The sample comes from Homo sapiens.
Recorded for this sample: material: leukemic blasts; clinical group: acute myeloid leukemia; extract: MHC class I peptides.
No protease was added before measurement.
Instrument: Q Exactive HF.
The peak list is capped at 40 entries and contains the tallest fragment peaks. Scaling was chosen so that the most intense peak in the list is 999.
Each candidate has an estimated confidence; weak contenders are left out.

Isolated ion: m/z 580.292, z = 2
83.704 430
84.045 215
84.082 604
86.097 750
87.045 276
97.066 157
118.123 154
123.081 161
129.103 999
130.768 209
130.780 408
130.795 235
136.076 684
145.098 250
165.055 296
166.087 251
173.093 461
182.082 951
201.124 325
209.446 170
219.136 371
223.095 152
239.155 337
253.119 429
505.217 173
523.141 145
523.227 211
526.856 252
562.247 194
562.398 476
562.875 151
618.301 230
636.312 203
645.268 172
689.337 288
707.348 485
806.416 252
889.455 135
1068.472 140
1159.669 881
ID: EQHQLAVTAY
Reliability: high, 99%
Modifications: none | Molecular formula: C51H78N14O17 | Matched intensity: 37% | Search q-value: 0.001 | Protein: Eukaryotic translation initiation factor 3 subunit A (EIF3A, Q14152) | Position in protein: 548-557 | Organism: Homo sapiens | Residues whose order the peaks leave open: E1-Q4
Peak assignments:
83.704 430 ?
84.045 215 Imm-E-H2O
84.082 604 ?
86.097 750 Imm-L/I
87.045 276 ?
97.066 157 ?
118.123 154 ?
123.081 161 ?
129.103 999 ?
130.768 209 ?
130.780 408 ?
130.795 235 ?
136.076 684 Imm-Y
145.098 250 ?
165.055 296 ?
166.087 251 ?
173.093 461 ?
182.082 951 y1
201.124 325 ?
209.446 170 ?
219.136 371 ?
223.095 152 ?
239.155 337 ?
253.119 429 y2
505.217 173 b4-H2O
523.141 145 ?
523.227 211 b4
526.856 252 ?
562.247 194 ?
562.398 476 ?
562.875 151 ?
618.301 230 b5-H2O
636.312 203 b5
645.268 172 ?
689.337 288 b6-H2O
707.348 485 b6
806.416 252 b7
889.455 135 b8-H2O
1068.472 140 ?
1159.669 881 ?